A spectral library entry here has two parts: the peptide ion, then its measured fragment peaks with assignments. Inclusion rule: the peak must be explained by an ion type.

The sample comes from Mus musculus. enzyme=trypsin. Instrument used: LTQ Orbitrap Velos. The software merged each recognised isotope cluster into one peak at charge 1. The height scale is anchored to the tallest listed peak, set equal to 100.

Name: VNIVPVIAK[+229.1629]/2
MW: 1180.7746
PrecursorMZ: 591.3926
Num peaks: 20
169.13 14 VP-CO internal
186.12 4 a2
197.09 8 b2-NH3
197.13 14 VP internal
200.14 3 NI-CO internal
214.12 100 b2
228.13 3 NI internal
230.17 12 intact tag
299.21 3 a3
309.19 1 b3-H2O
310.21 3 IVP internal
327.20 23 b3
376.28 14 y1
378.76 1 y5++
381.25 1 PVIA internal
447.31 22 y2
560.40 25 y3
659.47 7 y4
756.52 49 y5
855.59 2 y6
Confidence: 0.99

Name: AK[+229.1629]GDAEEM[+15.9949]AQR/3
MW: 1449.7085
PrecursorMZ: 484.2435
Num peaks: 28
102.05 36 immonium E
158.09 8 y1-NH3
175.12 84 y1
215.15 12 b2++
229.13 18 y4-CH4SO++
230.17 39 intact tag
244.09 12 GDA internal
261.13 9 y4++
301.18 37 b4++
303.18 21 y2
336.70 11 b5++
374.21 57 y3
429.30 71 b2
457.25 21 y4-CH4SO
486.32 31 b3
521.25 50 y4
530.31 23 K[+229.1629]GD internal
586.30 52 y5-CH4SO
601.35 100 b4
632.28 14 y5-H2O
650.29 86 y5
672.39 29 b5
715.34 29 y6-CH4SO
761.32 15 y6-H2O
779.33 43 y6
786.38 15 y7-CH4SO
801.43 17 b6
850.37 19 y7
Confidence: 0.99

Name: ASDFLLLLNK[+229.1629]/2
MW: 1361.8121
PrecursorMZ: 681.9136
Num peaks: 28
120.08 67 immonium F
141.07 5 b2-H2O
199.18 22 LL-CO internal
227.18 16 LL internal
230.17 90 intact tag
233.16 19 FL-CO internal
235.11 26 DF-CO internal
256.09 49 b3-H2O
261.16 19 FL internal
263.10 12 DF internal
274.10 72 b3
350.14 30 SDF internal
374.24 8 FLL internal
376.19 17 DFL internal
376.28 48 y1
393.18 35 a4
421.17 22 b4
463.22 13 SDFL internal
473.29 8 y2-NH3
490.32 96 y2
506.26 21 a5
534.26 13 b5
586.38 5 y3-NH3
603.40 100 y3
647.34 5 b6
716.49 73 y4
829.57 41 y5
942.65 10 y6
Confidence: 0.99

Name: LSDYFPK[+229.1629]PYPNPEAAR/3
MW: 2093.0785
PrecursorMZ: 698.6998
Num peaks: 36
120.08 10 immonium F
136.08 19 immonium Y
173.13 10 a2
175.12 5 y1
201.12 9 b2
212.10 8 PN internal
230.17 13 intact tag
233.13 5 PY-CO internal
251.10 10 DY-CO internal
261.12 3 PY internal
279.10 6 DY internal
283.14 4 YF-CO internal
298.14 13 b3-H2O
311.14 3 YF internal
316.15 28 b3
317.19 4 y3
366.13 12 SDY internal
377.70 6 y7++
427.32 4 PK[+229.1629]-CO internal
451.22 17 a4
455.32 30 PK[+229.1629] internal
479.22 5 b4
543.29 17 y5
602.39 15 FPK[+229.1629] internal
715.44 6 PK[+229.1629]PY internal
726.40 6 y11-NH3++
754.39 51 y7
917.44 4 y8
1014.50 88 y9
1080.59 3 b7
1371.76 11 y10
1468.81 100 y11
1615.89 17 y12
1778.96 9 y13
1893.98 10 y14
1981.00 14 y15
Confidence: 0.99